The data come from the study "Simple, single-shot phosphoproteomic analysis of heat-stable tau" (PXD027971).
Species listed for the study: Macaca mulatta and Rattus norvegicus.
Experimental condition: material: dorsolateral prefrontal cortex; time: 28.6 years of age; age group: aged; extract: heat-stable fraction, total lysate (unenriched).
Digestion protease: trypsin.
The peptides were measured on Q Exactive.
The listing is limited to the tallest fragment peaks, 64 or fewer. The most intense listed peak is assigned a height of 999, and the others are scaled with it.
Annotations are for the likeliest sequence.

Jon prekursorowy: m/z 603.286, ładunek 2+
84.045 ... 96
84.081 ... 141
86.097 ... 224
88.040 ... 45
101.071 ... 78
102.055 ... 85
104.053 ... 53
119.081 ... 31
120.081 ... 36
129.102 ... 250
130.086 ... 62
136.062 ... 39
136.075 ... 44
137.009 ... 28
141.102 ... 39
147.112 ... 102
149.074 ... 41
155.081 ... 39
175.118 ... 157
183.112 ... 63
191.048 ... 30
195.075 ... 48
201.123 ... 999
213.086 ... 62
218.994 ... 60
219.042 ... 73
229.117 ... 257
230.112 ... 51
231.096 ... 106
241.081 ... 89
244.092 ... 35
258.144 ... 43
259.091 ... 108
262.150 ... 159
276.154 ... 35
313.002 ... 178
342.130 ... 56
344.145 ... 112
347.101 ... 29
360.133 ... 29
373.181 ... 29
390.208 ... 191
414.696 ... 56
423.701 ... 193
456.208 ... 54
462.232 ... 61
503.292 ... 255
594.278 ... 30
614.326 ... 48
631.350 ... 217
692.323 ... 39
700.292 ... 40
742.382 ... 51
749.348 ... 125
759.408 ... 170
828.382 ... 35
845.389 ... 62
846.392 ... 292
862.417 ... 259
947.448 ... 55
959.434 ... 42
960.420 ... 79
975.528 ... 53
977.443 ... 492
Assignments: {"Imm-Q-NH3": 84.045, "Imm-L/I": 86.097, "a1": 88.040, "Imm-Q": 101.071, "y1": 175.118, "int(DC-CO)": 191.048, "a2": 201.123, "int(DC)": 219.042, "b2": 229.117, "y2": 262.150, "b3": 344.145, "int(DCQ)": 347.101, "int(CQQ)": 360.133, "y3-NH3": 373.181, "y3": 390.208, "y4": 503.292, "precursor-H2O^2": 594.278, "y5-NH3": 614.326, "y5": 631.350, "y6-NH3": 742.382, "y6": 759.408, "y7-NH3": 845.389, "y7": 862.417, "y8-H2O": 959.434, "y8-NH3": 960.420, "y8": 977.443}
Best match: DLDCQQLQSR
Match confidence: high, 99%
Next best: nothing close
PTMs: none; Calculated monoisotopic mass: 1204.5506 Da; Explained intensity: 59%; Backbone bonds with an ion: 8 of 9; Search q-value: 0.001; Neutral mass: 1204.557 Da; Residues whose order the peaks leave open: D1-L2